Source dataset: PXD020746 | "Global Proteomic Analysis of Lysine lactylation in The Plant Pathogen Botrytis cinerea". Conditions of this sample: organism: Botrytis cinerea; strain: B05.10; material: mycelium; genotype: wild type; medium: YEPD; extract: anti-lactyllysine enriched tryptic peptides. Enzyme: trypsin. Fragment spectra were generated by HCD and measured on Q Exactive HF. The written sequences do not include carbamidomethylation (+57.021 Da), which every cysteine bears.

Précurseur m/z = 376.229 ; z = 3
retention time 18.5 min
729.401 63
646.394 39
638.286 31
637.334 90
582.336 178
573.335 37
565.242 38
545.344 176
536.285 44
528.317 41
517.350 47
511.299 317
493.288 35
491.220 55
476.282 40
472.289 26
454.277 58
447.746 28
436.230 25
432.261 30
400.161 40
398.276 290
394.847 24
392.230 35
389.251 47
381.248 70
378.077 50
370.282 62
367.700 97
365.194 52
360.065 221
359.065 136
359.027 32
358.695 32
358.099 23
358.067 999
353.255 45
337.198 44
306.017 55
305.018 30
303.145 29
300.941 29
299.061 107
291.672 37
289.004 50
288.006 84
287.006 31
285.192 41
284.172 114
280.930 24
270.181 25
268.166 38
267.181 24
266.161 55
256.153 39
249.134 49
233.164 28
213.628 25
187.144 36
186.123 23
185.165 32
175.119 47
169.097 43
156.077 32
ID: KGVIFAGGLHK
Confidence: almost certain
Also possible: -
Elemental formula: C53H87N15O12
Monoisotopic mass: 1125.6659 Da
Bond coverage: 7 of 10
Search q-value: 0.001
Observed mass: 1125.665 Da
Annotated peaks:
  169.097 b2-NH3
  186.123 b2
  256.153 y5^2+
  266.161 y2-H2O
  267.181 b3-H2O
  268.166 b3-NH3
  270.181 internal GVI
  284.172 y2
  285.192 b3
  291.672 y6^2+
  365.194 internal GGLH
  370.282 a4
  381.248 b4-NH3
  398.276 b4
  454.277 y4
  511.299 y5
  517.350 a5
  528.317 b5-NH3
  545.344 b5
  582.336 y6
  729.401 y7